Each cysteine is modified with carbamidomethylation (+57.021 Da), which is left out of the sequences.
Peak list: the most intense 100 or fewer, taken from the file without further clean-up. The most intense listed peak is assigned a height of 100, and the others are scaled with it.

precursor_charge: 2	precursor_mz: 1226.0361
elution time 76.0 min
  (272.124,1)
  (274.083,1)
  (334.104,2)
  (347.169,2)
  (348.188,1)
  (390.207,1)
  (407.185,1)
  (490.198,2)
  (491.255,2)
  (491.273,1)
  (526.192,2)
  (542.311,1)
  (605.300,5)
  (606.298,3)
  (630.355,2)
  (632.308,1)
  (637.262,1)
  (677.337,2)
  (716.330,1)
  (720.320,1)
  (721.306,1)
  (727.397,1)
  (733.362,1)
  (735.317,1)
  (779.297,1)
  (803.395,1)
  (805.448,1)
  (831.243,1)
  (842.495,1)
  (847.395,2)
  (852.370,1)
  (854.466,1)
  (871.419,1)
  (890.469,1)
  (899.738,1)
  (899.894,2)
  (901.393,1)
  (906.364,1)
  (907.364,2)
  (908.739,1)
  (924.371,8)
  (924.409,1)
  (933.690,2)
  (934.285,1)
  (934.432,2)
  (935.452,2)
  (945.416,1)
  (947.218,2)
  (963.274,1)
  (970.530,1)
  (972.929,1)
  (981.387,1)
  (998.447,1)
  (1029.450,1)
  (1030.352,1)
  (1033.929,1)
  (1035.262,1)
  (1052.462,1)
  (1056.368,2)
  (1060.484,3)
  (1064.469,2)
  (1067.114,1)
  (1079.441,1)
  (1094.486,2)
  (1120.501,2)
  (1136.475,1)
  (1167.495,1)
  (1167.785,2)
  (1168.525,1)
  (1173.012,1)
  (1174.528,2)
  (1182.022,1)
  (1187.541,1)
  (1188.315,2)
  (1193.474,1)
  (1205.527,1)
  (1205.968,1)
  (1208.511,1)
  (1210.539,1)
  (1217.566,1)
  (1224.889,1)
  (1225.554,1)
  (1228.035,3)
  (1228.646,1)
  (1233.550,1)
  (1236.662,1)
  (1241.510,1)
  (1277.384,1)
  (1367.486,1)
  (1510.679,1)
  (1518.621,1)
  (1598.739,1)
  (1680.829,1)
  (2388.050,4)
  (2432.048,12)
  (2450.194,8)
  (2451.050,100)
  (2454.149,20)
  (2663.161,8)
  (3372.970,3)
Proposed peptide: DSMGVFTDAGLM[Oxidation]FESNGAGGTNTR
Posterior probability: 90%
Chemical formula: C100H155N29O39S2
Theoretical neutral mass: 2450.0478 Da
Precursor error: +4.0 ppm
Bond coverage: 15 of 23
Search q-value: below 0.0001
Protein match: Complement C3 (Q9YIB0)
Protein positions: 621-644
Residues whose order the peaks leave open: S2-M3, G4-V5, T7-D8, F13-E14, G17-A18, N22-R24
Peaks accounted for: 334.104 = b3 | 390.207 = y3 | 490.198 = b5 | 491.255 = y4 | 605.300 = y6 | 606.298 = y6 iso1 | 637.262 = b6 | 716.330 = y8-NH3 | 733.362 = y8 | 847.395 = y9 | 906.364 = b9-H2O | 924.371 = b9 | 934.432 = y10 | 972.929 = y19-NH3++ | 981.387 = b10 | 1094.486 = b11 | 1168.525 = y23++ | 1210.539 = y12 | 1241.510 = b12 | 1510.679 = y15-NH3 | 1598.739 = y16 | 2451.050 = precursor

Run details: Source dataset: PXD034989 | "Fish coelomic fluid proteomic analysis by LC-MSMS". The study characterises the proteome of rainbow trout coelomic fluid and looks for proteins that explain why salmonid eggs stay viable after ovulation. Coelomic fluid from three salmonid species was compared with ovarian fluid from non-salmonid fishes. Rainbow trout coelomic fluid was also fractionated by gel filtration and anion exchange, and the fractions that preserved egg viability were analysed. Digestion protease: trypsin. The instrument was timsTOF Pro.